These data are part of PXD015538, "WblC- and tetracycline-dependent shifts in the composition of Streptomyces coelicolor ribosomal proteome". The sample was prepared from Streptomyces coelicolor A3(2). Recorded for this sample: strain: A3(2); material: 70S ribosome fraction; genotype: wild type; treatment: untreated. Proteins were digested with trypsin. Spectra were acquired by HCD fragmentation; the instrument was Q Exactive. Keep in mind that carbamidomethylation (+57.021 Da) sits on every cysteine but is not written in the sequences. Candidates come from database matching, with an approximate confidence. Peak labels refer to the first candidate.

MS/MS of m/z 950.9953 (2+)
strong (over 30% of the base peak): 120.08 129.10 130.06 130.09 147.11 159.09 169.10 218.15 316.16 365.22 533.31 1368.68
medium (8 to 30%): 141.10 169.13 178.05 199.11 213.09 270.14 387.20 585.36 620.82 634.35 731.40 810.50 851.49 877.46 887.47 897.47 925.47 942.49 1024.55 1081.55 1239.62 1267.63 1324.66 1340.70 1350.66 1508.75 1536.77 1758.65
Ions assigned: 147.11 [y1 +K]; 218.15 [y2 +A]; 365.22 [y3 +F]; 533.31 [y5 +PA]; 634.35 [y6 +T]; 877.46 [y8 +GW]; 731.40 [y13++]; 925.47 [b9]; 1024.55 [b10 +V]; 1081.55 [b11 +G]; 1267.63 [b12 +W]; 1368.68 [b13 +T]; 1536.77 [b15 +PA]; 129.10 [y1-H2O]; 130.09 [y1-NH3]; 1350.66 [b13-H2O]; 1340.70 [a13]; 942.49 [p-NH3++]; 141.10 [internal AP-CO]; 169.10 [internal AP]; 199.11 [internal TP]; 213.09 [internal PD]; 270.14 [internal TPA]; 316.16 [internal PAF]; 387.20 [internal PAFA]; 120.08 [imm(F)]; 159.09 [imm(W)]
Peptide call: GAPDVLRSEVGWTPAFAK
Confidence: almost certain
Lower-ranked matches: none found
Formula: C87H133N23O25; Monoisotopic mass: 1899.9843 Da; Precursor mass error: -4.3 ppm; Matched intensity: 84%; Bonds covered: 9 of 17; Protein: Maltose-binding protein (malE, Q7AKP1); Measured neutral mass: 1899.976 Da; Stretches of unproven order: G1-V5, L6-E9, P14-A15